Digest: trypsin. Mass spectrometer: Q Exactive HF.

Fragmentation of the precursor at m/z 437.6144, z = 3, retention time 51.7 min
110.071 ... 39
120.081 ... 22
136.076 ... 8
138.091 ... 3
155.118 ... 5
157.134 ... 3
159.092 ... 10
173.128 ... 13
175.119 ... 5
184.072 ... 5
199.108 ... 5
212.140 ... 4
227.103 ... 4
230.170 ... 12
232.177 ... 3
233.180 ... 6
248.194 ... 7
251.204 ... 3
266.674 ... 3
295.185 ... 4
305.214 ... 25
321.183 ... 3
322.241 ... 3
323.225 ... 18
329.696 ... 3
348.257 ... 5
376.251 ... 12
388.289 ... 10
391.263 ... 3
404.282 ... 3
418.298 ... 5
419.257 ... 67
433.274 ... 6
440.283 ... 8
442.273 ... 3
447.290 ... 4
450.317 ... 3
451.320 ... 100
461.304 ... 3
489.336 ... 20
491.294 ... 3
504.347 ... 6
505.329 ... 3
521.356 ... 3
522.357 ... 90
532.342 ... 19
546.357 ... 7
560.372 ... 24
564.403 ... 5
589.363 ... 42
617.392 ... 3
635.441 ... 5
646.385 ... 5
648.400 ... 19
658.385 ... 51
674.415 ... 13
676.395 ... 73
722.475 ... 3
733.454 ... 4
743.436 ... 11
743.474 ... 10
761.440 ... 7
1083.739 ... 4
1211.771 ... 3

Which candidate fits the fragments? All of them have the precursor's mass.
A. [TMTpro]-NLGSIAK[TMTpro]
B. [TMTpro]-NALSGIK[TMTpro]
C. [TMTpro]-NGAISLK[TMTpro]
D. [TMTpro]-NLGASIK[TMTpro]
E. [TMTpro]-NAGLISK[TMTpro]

Choice A ([TMTpro]-NLGSIAK[TMTpro]).

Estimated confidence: 99%
Identified fragments: 305.21 (intact tag); 391.26 (a1); 419.26 (b1); 451.32 (y1); 504.35 (a2); 505.33 (y2-17); 522.36 (y2); 532.34 (b2); 589.36 (b3); 635.44 (y3); 648.40 (a4); 658.39 (b4-18); 676.40 (b4); 722.48 (y4)